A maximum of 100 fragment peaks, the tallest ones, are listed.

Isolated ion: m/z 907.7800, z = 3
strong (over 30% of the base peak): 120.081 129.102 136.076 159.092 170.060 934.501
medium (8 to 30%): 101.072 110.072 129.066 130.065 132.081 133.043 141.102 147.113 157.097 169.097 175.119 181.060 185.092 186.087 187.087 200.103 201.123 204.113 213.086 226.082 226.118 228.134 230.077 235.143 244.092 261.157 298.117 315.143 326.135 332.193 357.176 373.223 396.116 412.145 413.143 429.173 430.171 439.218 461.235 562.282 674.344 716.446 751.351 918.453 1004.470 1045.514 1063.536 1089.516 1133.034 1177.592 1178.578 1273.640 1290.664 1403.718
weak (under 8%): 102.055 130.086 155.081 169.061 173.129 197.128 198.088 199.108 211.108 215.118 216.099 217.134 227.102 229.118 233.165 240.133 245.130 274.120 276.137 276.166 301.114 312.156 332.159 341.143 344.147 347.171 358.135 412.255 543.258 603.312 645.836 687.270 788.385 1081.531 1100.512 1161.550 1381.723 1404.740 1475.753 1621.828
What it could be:
1) WQDIQNDAQFAIINEPFKTEANK at M+1 (45%)
2) WQDIQN[+0.9840]DAQFAIINEPFKTEANK (20%)
3) WQDIQNDAQ[+0.9840]FAIINEPFKTEANK (15%)
4) WQDIQ[+0.9840]NDAQFAIINEPFKTEANK (10%)
Peak assignments for the leading candidate:
159.092 → imm. W
120.081 → imm. F
129.102 → y1-H2O
934.501 → y8
430.171 → b3
298.117 → b2-NH3
101.072 → imm. Q
1290.664 → y11
1177.592 → y10
315.143 → b2
413.143 → b3-NH3
261.157 → y2
147.113 → y1
562.282 → y5
373.223 → int. PFK
332.193 → y3
1045.514 → y9-H2O
429.173 → int. QNDA
1063.536 → y9
461.235 → y4
1273.640 → y11-NH3
357.176 → int. QDI
130.086 → y1-NH3
543.258 → b4
301.114 → int. NDA
412.255 → int. AIIN
358.135 → int. QND
341.143 → int. NEP
102.055 → imm. E
645.836 → y11++
1621.828 → y14
603.312 → int. PFKTE
347.171 → int. AQF

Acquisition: The sample is from Homo sapiens. The sample: material: peripheral blood mononuclear cells; treatment: inflammatory stimulation; extract: nuclear proteins; method: Q Exactive LC-MS/MS. The proteins were cleaved with trypsin. Note that fragmentation was by HCD.